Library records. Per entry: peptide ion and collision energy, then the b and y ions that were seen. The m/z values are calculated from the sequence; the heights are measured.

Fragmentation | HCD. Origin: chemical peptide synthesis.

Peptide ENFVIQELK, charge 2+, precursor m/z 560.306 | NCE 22
147.113 10 y1
244.093 22 b2
260.197 8 y2
365.229 2 y6(2+)
389.239 13 y3
391.161 16 b3
438.763 12 y7(2+)
490.230 7 b4
495.785 2 y8(2+)
517.298 51 y4
603.314 2 b5
630.382 100 y5
729.451 36 y6
876.519 24 y7

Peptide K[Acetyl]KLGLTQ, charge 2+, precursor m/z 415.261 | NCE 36
147.076 100 y1
248.124 34 y2
299.208 27 b2
342.226 4 b6(2+)
412.292 27 b3
469.313 14 b4
582.397 15 b5
659.409 4 y6
683.445 4 b6

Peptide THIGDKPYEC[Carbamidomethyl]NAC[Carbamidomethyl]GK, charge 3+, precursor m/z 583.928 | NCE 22
239.114 44 b2
352.198 22 b3
699.792 44 y12(2+)
756.334 100 y13(2+)

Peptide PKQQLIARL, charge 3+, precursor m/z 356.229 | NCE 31
132.102 4 y1
226.155 8 b2
236.666 3 y4(2+)
241.640 2 b4(2+)
288.203 3 y2
298.182 2 b5(2+)
354.214 8 b3
359.240 100 y3
468.293 2 b8(2+)
472.324 76 y4
482.272 5 b4
485.314 5 y8(2+)
585.408 13 y5
595.356 6 b5
713.467 4 y6
841.525 3 y7

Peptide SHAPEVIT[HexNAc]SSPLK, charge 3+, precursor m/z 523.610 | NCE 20
225.098 15 b2
296.135 23 b3
357.250 1 y3
367.695 2 b7(2+)
522.231 2 b5
524.300 100 y8(2+)
531.314 3 y5
621.299 9 b6
734.383 3 b7
835.441 1 y6

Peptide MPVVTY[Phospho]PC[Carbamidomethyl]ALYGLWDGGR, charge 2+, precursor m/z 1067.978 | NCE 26
175.119 5 y1
229.101 6 b2
289.162 22 y3
328.169 40 b3
404.189 6 y4
427.237 32 b4
528.285 8 b5
590.268 16 y5
682.824 5 y12(2+)
760.374 22 y7
771.315 47 b6
904.397 16 y15(2+)
923.437 8 y8
1002.458 19 y17(2+)
1364.642 100 y12
1708.719 21 y14

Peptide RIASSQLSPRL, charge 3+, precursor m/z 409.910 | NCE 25
132.102 3 y1
193.132 4 y3(2+)
236.648 7 y4(2+)
258.150 1 b5(2+)
270.192 3 b2
288.203 1 y2
293.190 2 y5(2+)
322.180 3 b6(2+)
341.230 9 b3
378.722 2 b7(2+)
385.256 51 y3
400.735 1 y7(2+)
422.238 5 b8(2+)
428.262 24 b4
472.288 100 y4
515.294 30 b5
585.372 70 y5
643.352 78 b6
713.430 4 y6
756.436 7 b7

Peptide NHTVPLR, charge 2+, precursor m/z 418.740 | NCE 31
175.119 30 y1
252.109 60 b2
288.203 2 y2
353.157 6 b3
361.719 17 y6(2+)
385.256 45 y3
452.225 3 b4
484.324 37 y4
585.372 100 y5
722.431 2 y6

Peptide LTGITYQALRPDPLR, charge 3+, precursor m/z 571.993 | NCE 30
175.119 8 y1
215.139 19 b2
272.160 5 b3
385.256 61 y3
533.312 4 y9(2+)
597.336 4 y5
614.844 15 y10(2+)
665.367 54 y11(2+)
721.909 8 y12(2+)
750.420 100 y13(2+)
800.944 41 y14(2+)

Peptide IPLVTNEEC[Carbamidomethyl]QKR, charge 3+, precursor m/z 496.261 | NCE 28
175.119 5 y1
211.144 32 b2
296.155 2 y4(2+)
360.677 5 y5(2+)
431.272 2 y3
482.219 10 y7(2+)
532.743 46 y8(2+)
582.277 88 y9(2+)
591.303 7 y4
638.819 83 y10(2+)
687.346 100 y11(2+)
720.346 7 y5
849.388 5 y6
963.431 7 y7
1064.479 12 y8
1163.547 5 y9

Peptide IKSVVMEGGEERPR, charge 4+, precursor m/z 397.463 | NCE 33
175.119 24 y1
214.640 10 y3(2+)
242.186 6 b2
272.172 25 y2
279.161 23 y4(2+)
329.218 4 b3
343.683 2 y5(2+)
372.193 11 y6(2+)
400.704 100 y7(2+)
428.287 13 b4
465.225 97 y8(2+)
527.355 9 b5
530.746 64 y9(2+)
557.315 3 y4
580.280 6 y10(2+)
629.814 2 y11(2+)
658.396 1 b6
673.330 5 y12(2+)
800.401 4 y7
929.444 2 y8

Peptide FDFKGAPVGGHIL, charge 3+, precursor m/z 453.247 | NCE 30
132.102 7 y1
245.186 14 y2
263.103 33 b2
333.666 7 b6(2+)
346.708 33 y7(2+)
382.192 22 b7(2+)
382.245 15 y3
410.171 4 b3
439.266 11 y4
474.785 12 y10(2+)
496.288 100 y5
548.319 14 y11(2+)
557.277 4 b11(2+)
595.356 31 y6
605.833 10 y12(2+)
666.325 99 b6
692.409 42 y7
763.377 5 b7
820.468 22 y9
976.489 5 b10

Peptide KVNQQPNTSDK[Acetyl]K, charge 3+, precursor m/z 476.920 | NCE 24
147.113 6 y1
228.171 10 b2
235.640 18 b4(2+)
260.142 2 y4(2+)
299.669 21 b5(2+)
310.666 7 y5(2+)
317.218 37 y2
342.214 11 b3
348.195 2 b6(2+)
405.217 6 b7(2+)
416.214 100 y7(2+)
432.245 20 y3
455.741 16 b8(2+)
470.272 25 b4
480.243 4 y8(2+)
519.277 56 y4
598.331 87 b5
601.294 2 y10(2+)
620.325 65 y5
734.368 21 y6
809.426 12 b7
831.421 51 y7